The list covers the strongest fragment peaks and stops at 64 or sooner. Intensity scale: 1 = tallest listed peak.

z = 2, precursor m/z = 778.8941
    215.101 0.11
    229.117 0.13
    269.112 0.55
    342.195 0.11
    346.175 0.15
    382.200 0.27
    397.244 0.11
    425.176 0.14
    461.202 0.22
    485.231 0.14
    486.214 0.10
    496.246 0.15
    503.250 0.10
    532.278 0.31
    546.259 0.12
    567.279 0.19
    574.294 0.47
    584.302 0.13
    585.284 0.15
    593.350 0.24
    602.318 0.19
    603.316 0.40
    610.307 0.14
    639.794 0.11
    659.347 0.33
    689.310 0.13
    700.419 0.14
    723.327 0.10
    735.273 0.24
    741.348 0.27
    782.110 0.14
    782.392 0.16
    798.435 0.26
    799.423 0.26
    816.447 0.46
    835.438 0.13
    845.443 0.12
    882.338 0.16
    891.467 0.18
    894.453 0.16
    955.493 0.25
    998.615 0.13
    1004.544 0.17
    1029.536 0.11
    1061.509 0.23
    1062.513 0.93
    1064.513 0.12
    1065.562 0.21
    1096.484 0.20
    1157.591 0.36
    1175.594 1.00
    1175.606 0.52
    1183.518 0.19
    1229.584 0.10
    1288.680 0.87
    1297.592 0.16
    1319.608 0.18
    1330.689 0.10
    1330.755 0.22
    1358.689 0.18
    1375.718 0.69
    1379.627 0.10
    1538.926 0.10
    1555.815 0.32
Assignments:
* 269.112 = y2
* 382.200 = y3
* 610.307 = y5
* 741.348 = y6
* 955.493 = y7
* 503.250 = b5
* 602.318 = b6
* 816.447 = b7
* 1062.513 = b9
* 1175.594 = b10
* 1288.680 = b11
* 1375.718 = b12
* 723.327 = y6-H2O
* 485.231 = b5-H2O
* 486.214 = b5-NH3
* 584.302 = b6-H2O
* 585.284 = b6-NH3
* 798.435 = b7-H2O
* 799.423 = b7-NH3
* 1157.591 = b10-H2O
* 1358.689 = b12-NH3
* 229.117 = int(DI)
* 574.294 = int(K[+86.0368]MDI)
Leading candidate: TTVSNVK[+86.0368]MDILSY [strong]
Modifications: hydroxyisobutyrylation on K7
Calculated mass: 1555.7804 Da
Precursor error: -4.3 ppm
Explained intensity: 52%
Cleavage: one end was not made by the enzyme

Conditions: Sample origin: Mus musculus. Experimental condition: material: kidney. The digestion used trypsin. Spectra were acquired on timsTOF Pro. Note that fragments of known charge are reported as if singly charged.